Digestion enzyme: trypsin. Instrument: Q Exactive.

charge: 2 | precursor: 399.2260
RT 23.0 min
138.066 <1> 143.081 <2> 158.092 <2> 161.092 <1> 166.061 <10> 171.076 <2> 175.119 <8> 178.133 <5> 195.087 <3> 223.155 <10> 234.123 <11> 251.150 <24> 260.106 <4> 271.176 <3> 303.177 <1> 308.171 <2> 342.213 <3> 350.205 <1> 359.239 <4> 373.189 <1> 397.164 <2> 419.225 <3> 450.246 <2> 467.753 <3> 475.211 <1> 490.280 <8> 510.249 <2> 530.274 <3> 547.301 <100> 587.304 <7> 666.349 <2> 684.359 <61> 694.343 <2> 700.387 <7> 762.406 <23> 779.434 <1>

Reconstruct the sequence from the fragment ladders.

A precursor at m/z 399.2260 with charge 2+ means a neutral mass of 796.437 Da.

y ions: C-terminus first, starting mass water plus a proton (19.018):
y1 175.119: +156.101 = R
y3 359.239: +184.120 = tentatively A + L/I, order unknown
y4 490.280: +131.041 = M
y5 547.301: +57.021 = G
y6 684.359: +137.058 = H
Interval from the last y ion to the full peptide (MH+): 113.09 = L/I

b ladder, starting at 1.007 for a proton, read from the N-terminus:
b2 251.150: +250.143 = tentatively H + L/I, order unknown
b3 308.171: +57.021 = G
b5 510.249: +202.078 = tentatively A + M, or C + V, or D + S, or T + T, order unknown
Step from the last b ion to MH+ less water: 269.19 = tentatively L/I + R, order unknown

From b 510.249, y 359.239 and the neutral mass: 71.04 = A
From b 510.249, y 175.119 and the neutral mass: 113.08 = L/I

The matched peptide reads LHGMALR and has a calculated mass of 796.438 Da. The mass differences alone cannot distinguish L from I.

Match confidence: 99%
Interpreted peaks: 158.092 y1-NH3, 175.119 y1, 195.087 internal-HG, 223.155 a2, 251.150 b2, 260.106 internal-GMA, 271.176 y2-NH3, 308.171 b3, 342.213 y3-NH3, 359.239 y3, 373.189 internal-GMAL, 397.164 internal-HGMA, 490.280 y4, 510.249 b5, 530.274 y5-NH3, 547.301 y5, 684.359 y6